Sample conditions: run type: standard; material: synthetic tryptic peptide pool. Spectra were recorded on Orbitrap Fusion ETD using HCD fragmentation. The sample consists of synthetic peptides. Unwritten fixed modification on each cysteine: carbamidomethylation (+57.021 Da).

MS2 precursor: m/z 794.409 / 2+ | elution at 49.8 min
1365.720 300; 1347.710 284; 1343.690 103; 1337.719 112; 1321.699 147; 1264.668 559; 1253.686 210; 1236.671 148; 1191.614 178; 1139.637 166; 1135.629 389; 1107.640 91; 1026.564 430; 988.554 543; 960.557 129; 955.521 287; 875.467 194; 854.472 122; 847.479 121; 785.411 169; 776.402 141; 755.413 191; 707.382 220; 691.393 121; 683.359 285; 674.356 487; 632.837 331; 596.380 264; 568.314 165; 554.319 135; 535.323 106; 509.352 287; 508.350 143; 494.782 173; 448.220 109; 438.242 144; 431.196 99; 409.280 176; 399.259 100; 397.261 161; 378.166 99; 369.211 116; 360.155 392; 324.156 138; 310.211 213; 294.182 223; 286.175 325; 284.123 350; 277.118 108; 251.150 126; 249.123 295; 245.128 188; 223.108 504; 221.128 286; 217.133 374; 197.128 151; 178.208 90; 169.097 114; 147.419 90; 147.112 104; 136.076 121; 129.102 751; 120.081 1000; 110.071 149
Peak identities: {"120.081": "immonium F", "129.102": "y1-H2O", "360.155": "b3", "217.133": "a2", "245.128": "b2", "785.411": "precursor-H2O++", "110.071": "immonium H", "147.112": "y1", "1343.690": "y11"}
Top hit: PFDSEQNLFLHIK
How sure: 55%